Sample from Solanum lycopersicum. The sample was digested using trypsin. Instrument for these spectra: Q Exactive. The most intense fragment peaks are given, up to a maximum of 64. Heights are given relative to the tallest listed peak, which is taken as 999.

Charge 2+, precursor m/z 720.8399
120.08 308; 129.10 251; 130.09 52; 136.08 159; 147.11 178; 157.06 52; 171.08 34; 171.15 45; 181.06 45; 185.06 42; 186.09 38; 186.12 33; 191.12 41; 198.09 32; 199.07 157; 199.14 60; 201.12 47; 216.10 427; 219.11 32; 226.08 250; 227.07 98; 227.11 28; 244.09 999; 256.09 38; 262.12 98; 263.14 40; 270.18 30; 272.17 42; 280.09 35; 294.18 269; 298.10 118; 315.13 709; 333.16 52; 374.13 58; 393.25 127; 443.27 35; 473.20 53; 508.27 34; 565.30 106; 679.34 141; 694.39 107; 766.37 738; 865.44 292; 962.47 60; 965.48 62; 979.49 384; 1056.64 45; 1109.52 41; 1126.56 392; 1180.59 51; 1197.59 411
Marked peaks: 120.08 = F immonium | 129.10 = y1-H2O | 130.09 = y1-NH3 | 147.11 = y1 | 191.12 = AF-CO internal | 216.10 = a2 | 219.11 = AF internal | 226.08 = b2-H2O | 227.07 = b2-NH3 | 244.09 = b2 | 262.12 = FN internal | 294.18 = y2 | 298.10 = b3-NH3 | 315.13 = b3 | 333.16 = AFN internal | 374.13 = SNGD internal | 393.25 = y3 | 508.27 = y4 | 565.30 = y5 | 679.34 = y6 | 766.37 = y7 | 865.44 = y8 | 962.47 = y9-NH3 | 979.49 = y9 | 1109.52 = y10-NH3 | 1126.56 = y10 | 1197.59 = y11
Peptide: NEAFNVSNGDVFK
Certainty: firm, 99%
Error: -2.0 ppm
Precursor neutral mass: 1439.665 Da